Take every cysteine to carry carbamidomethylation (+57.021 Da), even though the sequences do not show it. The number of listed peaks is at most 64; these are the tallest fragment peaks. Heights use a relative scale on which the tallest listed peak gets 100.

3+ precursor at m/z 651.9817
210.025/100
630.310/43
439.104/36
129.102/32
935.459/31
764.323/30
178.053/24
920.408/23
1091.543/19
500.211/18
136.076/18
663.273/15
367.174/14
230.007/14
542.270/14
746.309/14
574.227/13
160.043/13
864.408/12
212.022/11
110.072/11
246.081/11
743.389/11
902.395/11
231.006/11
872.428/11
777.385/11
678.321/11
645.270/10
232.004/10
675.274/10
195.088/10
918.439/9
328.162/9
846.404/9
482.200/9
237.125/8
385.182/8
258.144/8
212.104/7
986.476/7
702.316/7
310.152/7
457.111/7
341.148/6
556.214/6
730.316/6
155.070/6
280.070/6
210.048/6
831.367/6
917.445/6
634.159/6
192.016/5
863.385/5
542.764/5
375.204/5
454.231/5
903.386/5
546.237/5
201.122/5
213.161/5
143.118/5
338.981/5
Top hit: KYSQGNVSAVGVTYDGHTA (99%)
Mods: none
Molecular formula: C84H128N24O30
Monoisotopic mass: 1952.9228 Da
Mass error: +0.2 ppm
Intensity explained: 39%
Cleavages seen: 11 of 18
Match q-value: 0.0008
Neutral mass: 1952.923 Da
Specificity: one end was not made by the enzyme
Fragment annotation: [(935.459, "b_9"), (764.323, "y_7"), (920.408, "y_9"), (1091.543, "b_11"), (500.211, "y_5"), (136.076, "immonium Y"), (663.273, "y_6"), (367.174, "y_4-18"), (746.309, "y_7-18"), (864.408, "b_8"), (110.072, "immonium H"), (902.395, "y_9-18"), (777.385, "b_7"), (678.321, "b_6"), (645.270, "y_6-18"), (918.439, "b_9-17"), (328.162, "y_3"), (846.404, "b_8-18"), (482.200, "y_5-18"), (385.182, "y_4"), (258.144, "internal-VSA"), (310.152, "y_3-18"), (917.445, "b_9-18"), (863.385, "y_8")]

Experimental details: The protease used was trypsin. Instrument: Q Exactive (fragmentation by HCD).